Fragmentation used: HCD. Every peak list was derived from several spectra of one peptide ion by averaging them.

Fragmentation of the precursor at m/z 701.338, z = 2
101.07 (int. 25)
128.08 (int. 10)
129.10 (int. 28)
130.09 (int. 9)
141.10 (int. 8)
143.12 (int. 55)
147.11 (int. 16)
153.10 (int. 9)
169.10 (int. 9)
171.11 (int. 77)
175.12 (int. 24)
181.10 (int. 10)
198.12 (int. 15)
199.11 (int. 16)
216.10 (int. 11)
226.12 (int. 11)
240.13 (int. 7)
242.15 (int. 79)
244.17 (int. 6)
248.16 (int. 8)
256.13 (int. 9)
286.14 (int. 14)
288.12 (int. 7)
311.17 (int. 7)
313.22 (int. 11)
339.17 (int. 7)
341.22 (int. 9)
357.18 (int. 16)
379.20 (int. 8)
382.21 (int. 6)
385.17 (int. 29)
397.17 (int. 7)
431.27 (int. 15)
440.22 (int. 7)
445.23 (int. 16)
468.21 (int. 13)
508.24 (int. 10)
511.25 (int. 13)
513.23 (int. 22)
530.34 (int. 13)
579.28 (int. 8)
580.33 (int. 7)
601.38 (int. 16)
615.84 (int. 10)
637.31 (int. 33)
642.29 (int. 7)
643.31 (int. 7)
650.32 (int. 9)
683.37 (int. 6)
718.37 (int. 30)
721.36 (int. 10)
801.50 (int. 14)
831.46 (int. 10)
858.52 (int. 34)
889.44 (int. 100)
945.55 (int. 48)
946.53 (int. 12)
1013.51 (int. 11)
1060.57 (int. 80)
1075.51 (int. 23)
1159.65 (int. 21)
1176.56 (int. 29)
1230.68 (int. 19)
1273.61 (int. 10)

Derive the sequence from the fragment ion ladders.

Neutral mass 1400.661 Da (precursor m/z 701.338, 2+).

The y ions, taken from the C-terminus, build up from water plus a proton (19.018):
y1 147.11: +128.09 = K
y2 248.16: +101.05 = T
y3 379.20: +131.04 = M
y4 508.24: +129.04 = E
y5 579.28: +71.04 = A
y6 650.32: +71.04 = A
y7 721.36: +71.04 = A
y9 889.44: +168.08 = perhaps A + P (order unknown)
y? 1075.51: +186.07 = perhaps W, or A + D, or E + G (order unknown)
y? 1176.56: +101.05 = T
y? 1273.61: +97.05 = P
MH+ exceeds the last y ion by 128.06, corresponding to perhaps Q, or A + G (order unknown)

Series: b; read from: N-terminus; start: a proton (1.007):
b2 226.12: +225.11 = perhaps P + Q (order unknown)
b? 513.23: +287.11 = perhaps T + W (order unknown)

That gives [gap 128.06]PT[gap 186.07][gap 168.08]AAAEMTK; these steps do not settle the rest.

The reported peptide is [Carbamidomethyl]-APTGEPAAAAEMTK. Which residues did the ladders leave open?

128.06 = [Carbamidomethyl]-A (calculated 128.059)
186.07 = GE (calculated 186.064)
168.08 = PA (calculated 168.090)
The whole peptide comes to 1400.661 Da, against 1400.661 measured.

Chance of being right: 99%
Peak labels:
y1: 147.11
y2: 248.16
y3: 379.20
y4: 508.24
y5: 579.28
y6: 650.32
y7: 721.36
y9: 889.44
y9++: 445.23
y11: 1075.51
y12: 1176.56
y13: 1273.61
y13++: 637.31
b2: 226.12
b5: 513.23
y1-H2O: 129.10
y1-NH3: 130.09
a1: 101.07
a2: 198.12
int(PAA): 240.13
int(PTG): 256.13
int(TGE): 288.12
int(PAAA): 311.17
int(PAAAA): 382.21
int(PTGE): 385.17
int(PAAAAE): 511.25